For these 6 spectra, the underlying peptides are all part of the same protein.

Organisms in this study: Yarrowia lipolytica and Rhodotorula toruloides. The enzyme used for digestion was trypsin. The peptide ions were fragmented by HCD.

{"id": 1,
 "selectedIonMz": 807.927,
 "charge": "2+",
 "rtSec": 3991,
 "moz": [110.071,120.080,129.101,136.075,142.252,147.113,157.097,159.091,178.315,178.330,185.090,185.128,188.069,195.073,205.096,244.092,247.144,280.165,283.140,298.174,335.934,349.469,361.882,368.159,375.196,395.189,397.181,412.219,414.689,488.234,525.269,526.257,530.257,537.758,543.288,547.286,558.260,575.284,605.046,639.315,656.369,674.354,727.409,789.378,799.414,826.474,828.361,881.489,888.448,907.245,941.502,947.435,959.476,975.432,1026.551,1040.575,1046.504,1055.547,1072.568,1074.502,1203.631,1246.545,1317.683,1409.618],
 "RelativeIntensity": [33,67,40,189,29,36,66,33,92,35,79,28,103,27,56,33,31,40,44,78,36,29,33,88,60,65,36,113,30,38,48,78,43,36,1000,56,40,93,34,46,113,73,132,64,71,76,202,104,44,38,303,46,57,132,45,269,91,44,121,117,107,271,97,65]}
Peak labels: 129.101 y1-18, 136.075 immonium Y, 147.113 y1, 157.097 a2, 185.090 b2, 185.128 internal AI, 280.165 b3-18, 283.140 internal PAN, 298.174 b3, 375.196 y3, 395.189 b4-17, 397.181 internal PANN, 412.219 b4, 526.257 y5-17, 543.288 y5, 547.286 a5, 558.260 b5-17, 575.284 b5, 656.369 y6, 674.354 b6, 727.409 y7, 789.378 b7, 799.414 precursor-17^2, 826.474 y8, 888.448 b8, 941.502 y9, 959.476 b9, 1040.575 y10, 1055.547 b10-17, 1072.568 b10, 1203.631 y11, 1317.683 y12
Candidate: SPLNYVDVAIPANNK
Certainty: firm
Lower-ranked matches: none

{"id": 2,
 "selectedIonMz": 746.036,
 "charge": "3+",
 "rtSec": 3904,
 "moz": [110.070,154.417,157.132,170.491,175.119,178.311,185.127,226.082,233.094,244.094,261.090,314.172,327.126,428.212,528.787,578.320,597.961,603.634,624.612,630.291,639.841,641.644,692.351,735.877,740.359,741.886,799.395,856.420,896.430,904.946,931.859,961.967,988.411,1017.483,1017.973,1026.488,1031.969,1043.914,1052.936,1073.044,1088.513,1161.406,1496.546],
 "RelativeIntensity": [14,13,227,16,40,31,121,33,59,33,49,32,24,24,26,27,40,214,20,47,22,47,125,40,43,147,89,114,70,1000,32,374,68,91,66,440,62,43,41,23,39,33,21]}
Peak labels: 110.070 immonium H, 157.132 a2, 175.119 y1, 185.127 b2, 226.082 internal EN-18, 244.094 internal EN, 314.172 b3, 428.212 b4, 528.787 y9^2, 578.320 y10^2, 641.644 y16^3, 692.351 y11^2, 740.359 precursor-17^3, 741.886 y12^2, 799.395 y13^2, 856.420 y14^2, 896.430 y15-17^2, 904.946 y15^2, 961.967 y16^2, 1017.483 y17-18^2, 1017.973 y17-17^2, 1026.488 y17^2
Candidate: AIENPNDVC(nem)VISARPYGHR
Certainty: firm
Lower-ranked matches: none

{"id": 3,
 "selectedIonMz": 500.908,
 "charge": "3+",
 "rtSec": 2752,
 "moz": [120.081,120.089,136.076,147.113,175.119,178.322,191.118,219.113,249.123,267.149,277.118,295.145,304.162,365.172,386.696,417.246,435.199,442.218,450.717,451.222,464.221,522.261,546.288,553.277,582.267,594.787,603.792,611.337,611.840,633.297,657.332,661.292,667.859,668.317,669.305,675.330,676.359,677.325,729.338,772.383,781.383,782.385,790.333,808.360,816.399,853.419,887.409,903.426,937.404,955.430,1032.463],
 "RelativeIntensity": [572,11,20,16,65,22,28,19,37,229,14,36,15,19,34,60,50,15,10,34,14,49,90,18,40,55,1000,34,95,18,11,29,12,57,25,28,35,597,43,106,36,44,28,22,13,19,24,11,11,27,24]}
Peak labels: 120.081 immonium F, 136.076 immonium Y, 175.119 y1, 267.149 a2, 295.145 b2, 304.162 y2, 365.172 b5^2, 386.696 y6^2, 417.246 y3, 435.199 internal YRD, 522.261 y8^2, 546.288 y4, 582.267 internal FYRD, 594.787 y9-18^2, 603.792 y9^2, 668.317 y10-18^2, 675.330 y5, 677.325 y10^2, 729.338 b5, 772.383 y6, 887.409 y7, 955.430 b7
Candidate: FFYRDPEEIER
Certainty: firm
Lower-ranked matches: none

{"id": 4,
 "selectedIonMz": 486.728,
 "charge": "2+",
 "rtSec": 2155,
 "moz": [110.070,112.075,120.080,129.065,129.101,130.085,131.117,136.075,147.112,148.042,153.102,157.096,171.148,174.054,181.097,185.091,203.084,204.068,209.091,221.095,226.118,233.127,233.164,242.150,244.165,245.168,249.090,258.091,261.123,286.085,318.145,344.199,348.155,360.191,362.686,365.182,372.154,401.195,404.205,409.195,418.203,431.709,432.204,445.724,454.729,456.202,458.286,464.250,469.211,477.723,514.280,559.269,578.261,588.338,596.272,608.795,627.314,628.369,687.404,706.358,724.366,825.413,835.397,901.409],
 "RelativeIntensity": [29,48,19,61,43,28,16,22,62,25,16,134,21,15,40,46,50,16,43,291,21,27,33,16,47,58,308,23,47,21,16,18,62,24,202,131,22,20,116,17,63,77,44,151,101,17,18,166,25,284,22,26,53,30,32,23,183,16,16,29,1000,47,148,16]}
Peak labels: 129.101 y1-18, 130.085 y1-17, 136.075 immonium Y, 147.112 y1, 185.091 b2-64, 221.095 a2, 233.127 internal PY-28, 249.090 b2, 261.123 internal PY, 318.145 a3, 348.155 y2-17, 360.191 internal PYV, 362.686 y5^2, 365.182 y2, 404.205 y6-18^2, 454.729 precursor-64^2, 464.250 y3, 477.723 precursor-18^2, 578.261 internal PYVW(diox), 627.314 y4, 724.366 y5, 825.413 y6
Candidate: M(ox)TPYVW(diox)K
Certainty: good
Lower-ranked matches: none

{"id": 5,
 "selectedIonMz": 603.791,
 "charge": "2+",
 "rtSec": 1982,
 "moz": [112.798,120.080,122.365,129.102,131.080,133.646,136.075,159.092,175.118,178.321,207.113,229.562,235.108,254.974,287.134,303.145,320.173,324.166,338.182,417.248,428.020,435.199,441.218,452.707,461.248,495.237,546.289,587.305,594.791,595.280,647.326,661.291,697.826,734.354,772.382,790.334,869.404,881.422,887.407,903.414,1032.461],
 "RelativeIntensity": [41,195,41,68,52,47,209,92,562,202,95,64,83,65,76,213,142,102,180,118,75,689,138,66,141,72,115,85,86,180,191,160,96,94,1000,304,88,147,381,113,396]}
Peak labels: 136.075 immonium Y, 175.118 y1, 287.134 y2-17, 303.145 b2-17, 320.173 b2, 417.248 y3, 435.199 b3, 546.289 y4, 594.791 precursor-18^2, 595.280 precursor-17^2, 661.291 b5, 772.382 y6, 790.334 b6, 869.404 y7-18, 887.407 y7, 903.414 b7, 1032.461 b8
Candidate: YRDPEEIER
Certainty: firm
Lower-ranked matches: none

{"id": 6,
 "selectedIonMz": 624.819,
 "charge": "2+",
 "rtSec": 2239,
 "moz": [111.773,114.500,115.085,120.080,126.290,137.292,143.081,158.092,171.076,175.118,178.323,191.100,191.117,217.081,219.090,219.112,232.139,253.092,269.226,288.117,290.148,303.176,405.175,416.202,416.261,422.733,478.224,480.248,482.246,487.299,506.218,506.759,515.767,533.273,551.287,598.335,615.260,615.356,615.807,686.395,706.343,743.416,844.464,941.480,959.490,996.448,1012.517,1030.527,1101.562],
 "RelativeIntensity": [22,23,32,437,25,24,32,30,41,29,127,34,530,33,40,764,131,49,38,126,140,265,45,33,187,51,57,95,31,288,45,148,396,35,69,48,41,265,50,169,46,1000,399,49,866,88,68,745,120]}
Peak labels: 115.085 internal AA-28, 120.080 immonium F, 143.081 internal AA, 158.092 y1-17, 175.118 y1, 191.117 a2, 217.081 internal N(deam)T, 219.112 b2, 232.139 y2, 288.117 internal AN(deam)T, 290.148 b3, 303.176 y3, 405.175 b4, 416.261 y4, 422.733 y9^2, 480.248 y10^2, 487.299 y5, 506.218 b5, 506.759 y11-18^2, 515.767 y11^2, 551.287 y12^2, 598.335 y6-17, 615.356 y6, 615.807 precursor-18^2, 686.395 y7, 743.416 y8, 844.464 y9, 941.480 y10-18, 959.490 y10, 1012.517 y11-18, 1030.527 y11, 1101.562 y12
Candidate: FAAN(deam)TGAQAIAGR
Certainty: firm
Lower-ranked matches: none

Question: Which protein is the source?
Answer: Small ribosomal subunit protein uS2 (FGENESH: predicted gene_3.346, A0A061AVR2, Rhodotorula toruloides).

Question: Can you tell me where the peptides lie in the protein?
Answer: MTPYVWK (36-42), AIENPNDVCVISARPYGHR (69-87), FAANTGAQAIAGR (92-104), SPLNYVDVAIPANNK (154-168), FFYRDPEEIER (205-215), YRDPEEIER (207-215).

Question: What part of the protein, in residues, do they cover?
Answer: They cover 65 of 293 residues (22%).